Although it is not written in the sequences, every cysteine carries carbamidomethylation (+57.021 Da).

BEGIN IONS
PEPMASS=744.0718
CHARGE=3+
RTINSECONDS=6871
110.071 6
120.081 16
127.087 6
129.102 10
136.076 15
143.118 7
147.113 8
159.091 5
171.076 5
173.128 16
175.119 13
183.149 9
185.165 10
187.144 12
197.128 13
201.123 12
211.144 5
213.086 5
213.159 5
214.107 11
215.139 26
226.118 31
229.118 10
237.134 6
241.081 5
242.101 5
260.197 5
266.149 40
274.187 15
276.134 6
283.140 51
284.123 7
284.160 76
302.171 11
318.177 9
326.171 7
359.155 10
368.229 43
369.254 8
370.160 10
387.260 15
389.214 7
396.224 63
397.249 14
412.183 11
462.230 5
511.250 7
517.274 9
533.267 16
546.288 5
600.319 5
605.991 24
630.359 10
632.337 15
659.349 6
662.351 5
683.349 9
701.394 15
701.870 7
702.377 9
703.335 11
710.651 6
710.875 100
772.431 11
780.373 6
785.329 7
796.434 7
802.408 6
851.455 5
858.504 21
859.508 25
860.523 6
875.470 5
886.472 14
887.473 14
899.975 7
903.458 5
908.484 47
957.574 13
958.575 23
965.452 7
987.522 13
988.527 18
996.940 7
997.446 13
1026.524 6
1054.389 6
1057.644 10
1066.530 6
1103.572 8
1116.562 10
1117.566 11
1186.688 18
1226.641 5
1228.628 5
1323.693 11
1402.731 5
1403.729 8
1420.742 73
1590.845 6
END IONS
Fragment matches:
147.11,y1 +K
318.18,y3 +GN
546.29,y5 +LD
683.35,y6 +H
796.43,y7 +L
1026.52,y9 +TE
1226.64,y11 +SL
1323.69,y12 +P
662.35,y12(2+)
1420.74,y13 +P
710.88,y13(2+)
1590.85,y15 +GL
908.48,y17(2+) +PQ
215.14,b2 +IT
302.17,b3 +S
129.10,y1-H2O
1402.73,y13-H2O
1403.73,y13-NH3
701.87,y13-H2O(2+)
899.98,y17-NH3(2+)
197.13,b2-H2O
284.16,b3-H2O
397.25,b4-H2O
1186.69,b12-H2O
187.14,a2
283.14,int. PQG
396.22,int. IPQG
110.07,imm(H)
702.38,y13-H2O(2+) isotope
Candidate sequences:
1) ITSIPQGLPPSLTELHLDGNK (99%)
Precursor error: -3.1 ppm; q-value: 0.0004; Source protein: Decorin (DCN, P07585); Residues: 212-232; Protein's organism: Homo sapiens; Neutral mass: 2229.194 Da; Termini: one end was not made by the enzyme; Order taken from the database: I1-T2, P5-Q6, G7-L8, S11-L12, T13-E14, L17-D18, G19-N20

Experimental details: Sample: Homo sapiens. The sample: material: intervertebral disc; extract: 4M guanidine hydrochloride extract, tryptic peptides; fraction: high pH reversed-phase fraction 2. Protein cleavage by trypsin. The mass spectrometer used was Orbitrap Fusion Lumos, with HCD as the fragmentation method.